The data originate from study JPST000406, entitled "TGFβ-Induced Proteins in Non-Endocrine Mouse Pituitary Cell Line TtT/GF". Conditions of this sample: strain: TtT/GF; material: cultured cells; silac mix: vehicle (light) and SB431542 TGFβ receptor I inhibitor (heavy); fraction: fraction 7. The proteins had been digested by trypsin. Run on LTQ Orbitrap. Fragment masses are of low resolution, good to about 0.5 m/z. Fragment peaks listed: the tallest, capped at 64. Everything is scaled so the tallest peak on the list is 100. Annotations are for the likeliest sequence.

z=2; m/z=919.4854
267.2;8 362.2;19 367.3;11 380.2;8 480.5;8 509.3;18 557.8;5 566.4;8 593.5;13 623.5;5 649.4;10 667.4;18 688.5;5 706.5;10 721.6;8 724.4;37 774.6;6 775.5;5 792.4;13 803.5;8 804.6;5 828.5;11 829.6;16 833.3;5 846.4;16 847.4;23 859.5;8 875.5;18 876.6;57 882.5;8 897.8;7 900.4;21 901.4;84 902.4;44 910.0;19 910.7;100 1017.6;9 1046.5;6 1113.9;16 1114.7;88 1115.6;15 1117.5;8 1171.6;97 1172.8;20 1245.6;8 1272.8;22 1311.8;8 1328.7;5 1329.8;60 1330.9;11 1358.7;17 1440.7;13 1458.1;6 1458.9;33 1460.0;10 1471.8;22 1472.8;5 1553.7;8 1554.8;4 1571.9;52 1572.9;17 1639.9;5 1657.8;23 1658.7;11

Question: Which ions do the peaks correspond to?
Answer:
| m/z | ion |
|---|---|
| 267.2 | b2 |
| 362.2 | b3-H2O |
| 367.3 | y2 |
| 380.2 | b3 |
| 480.5 | y3 |
| 509.3 | b4 |
| 557.8 | y9++ |
| 566.4 | b5 |
| 593.5 | y4 |
| 623.5 | b12++ |
| 649.4 | b6-H2O |
| 667.4 | b6 |
| 706.5 | b7-H2O |
| 721.6 | y5 |
| 724.4 | b7 |
| 774.6 | y6-H2O |
| 803.5 | b8-H2O |
| 829.6 | b15++ |
| 910.7 | parent-H2O++ |
| 1017.6 | y8 |
| 1046.5 | b10 |
| 1114.7 | y9 |
| 1115.6 | y9 isotope |
| 1117.5 | b11 |
| 1171.6 | y10 |
| 1172.8 | y10 isotope |
| 1245.6 | b12 |
| 1272.8 | y11 |
| 1311.8 | y12-H2O |
| 1329.8 | y12 |
| 1330.9 | y12 isotope |
| 1358.7 | b13 |
| 1458.9 | y13 |
| 1460.0 | y13 isotope |
| 1471.8 | b14 |
| 1472.8 | b14 isotope |
| 1571.9 | y14 |
| 1572.9 | y14 isotope |
| 1639.9 | b15-H2O |
| 1657.8 | b15 |
| 1658.7 | b15 isotope |

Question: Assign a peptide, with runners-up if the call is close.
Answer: HEIEGTGPPQAQLLWR(+6.02) (prob. 0.99)

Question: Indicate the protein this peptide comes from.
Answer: Protein Niban 2 (Niban2, Q8R1F1), residues 46 to 61.

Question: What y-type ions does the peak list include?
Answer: y2, y3, y4, y5, y8, y9, y10, y11, y12, y13 and y14.

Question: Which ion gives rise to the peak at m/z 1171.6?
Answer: The ion at m/z 1171.6 is y10, corresponding to the last 10 residues (GPPQAQLLWR), charge 1+.